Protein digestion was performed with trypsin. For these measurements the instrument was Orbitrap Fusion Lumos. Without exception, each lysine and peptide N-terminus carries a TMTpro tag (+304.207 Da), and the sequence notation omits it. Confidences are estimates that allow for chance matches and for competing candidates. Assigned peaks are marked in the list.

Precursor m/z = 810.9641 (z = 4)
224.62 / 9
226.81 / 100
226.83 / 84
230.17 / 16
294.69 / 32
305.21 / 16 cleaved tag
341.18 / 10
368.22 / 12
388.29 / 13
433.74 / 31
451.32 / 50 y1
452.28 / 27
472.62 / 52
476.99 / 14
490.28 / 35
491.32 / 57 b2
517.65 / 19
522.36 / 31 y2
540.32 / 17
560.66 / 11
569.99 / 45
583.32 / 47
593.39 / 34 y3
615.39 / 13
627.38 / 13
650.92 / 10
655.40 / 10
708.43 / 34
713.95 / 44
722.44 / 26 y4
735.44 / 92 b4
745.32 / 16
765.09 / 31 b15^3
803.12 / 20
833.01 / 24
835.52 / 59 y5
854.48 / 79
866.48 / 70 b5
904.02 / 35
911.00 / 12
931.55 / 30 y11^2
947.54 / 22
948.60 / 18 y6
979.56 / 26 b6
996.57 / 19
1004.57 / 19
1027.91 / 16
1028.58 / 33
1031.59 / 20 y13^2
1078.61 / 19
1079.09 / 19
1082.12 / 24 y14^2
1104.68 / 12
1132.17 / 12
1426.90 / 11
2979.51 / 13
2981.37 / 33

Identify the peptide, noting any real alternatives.
#1 SVPFMLVTAESEQKHILEAAK	99%

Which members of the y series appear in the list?
y1, y2, y3, y4, y5, y6, y11, y13 and y14.

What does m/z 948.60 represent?
The ion observed at m/z 948.60 is y6. It represents the last 6 residues (ILEAAK), charge 1+.

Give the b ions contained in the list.
b2, b4, b5, b6 and b15.